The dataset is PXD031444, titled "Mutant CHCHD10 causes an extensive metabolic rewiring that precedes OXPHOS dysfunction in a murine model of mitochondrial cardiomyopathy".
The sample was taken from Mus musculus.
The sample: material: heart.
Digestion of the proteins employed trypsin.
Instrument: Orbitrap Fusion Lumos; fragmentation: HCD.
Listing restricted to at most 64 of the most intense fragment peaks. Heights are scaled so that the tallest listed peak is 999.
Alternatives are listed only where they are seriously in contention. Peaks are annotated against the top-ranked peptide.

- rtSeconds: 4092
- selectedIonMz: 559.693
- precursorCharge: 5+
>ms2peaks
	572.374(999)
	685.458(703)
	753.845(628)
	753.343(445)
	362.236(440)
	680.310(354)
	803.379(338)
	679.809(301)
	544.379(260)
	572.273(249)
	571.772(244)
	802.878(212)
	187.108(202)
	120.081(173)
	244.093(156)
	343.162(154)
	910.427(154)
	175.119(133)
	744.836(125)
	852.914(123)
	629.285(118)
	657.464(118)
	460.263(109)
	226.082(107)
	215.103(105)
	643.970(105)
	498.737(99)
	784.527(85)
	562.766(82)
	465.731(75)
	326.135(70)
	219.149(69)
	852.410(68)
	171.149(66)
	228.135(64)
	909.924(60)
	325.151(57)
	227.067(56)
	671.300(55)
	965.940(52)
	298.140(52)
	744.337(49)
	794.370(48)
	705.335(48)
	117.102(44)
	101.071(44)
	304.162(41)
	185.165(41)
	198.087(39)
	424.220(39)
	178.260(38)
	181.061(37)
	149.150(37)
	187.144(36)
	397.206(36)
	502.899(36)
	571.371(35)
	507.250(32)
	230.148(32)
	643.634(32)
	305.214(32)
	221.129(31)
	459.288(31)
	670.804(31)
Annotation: immonium Q = 101.071, immonium F = 120.081, y1 = 175.119, y2 = 304.162, cleaved tag = 305.214, int VQD = 343.162, b1 = 362.236, b2 = 459.288, y3 = 460.263, y7++ = 465.731, a3 = 544.379, b3 = 572.374, a4 = 657.464, b4 = 685.458, y5-NH3 = 705.335, b5 = 784.527
Best match: [TMTpro]-GPLLVQDVVFTDEM[Oxidation]AHFDRER
Assignment confidence: 90%
Modifications: a TMTpro tag on the N-terminus and oxidation on M14; Intensity explained: 39%; Backbone bonds with an ion: 9 of 20; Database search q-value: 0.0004; Observed mass: 2793.429 Da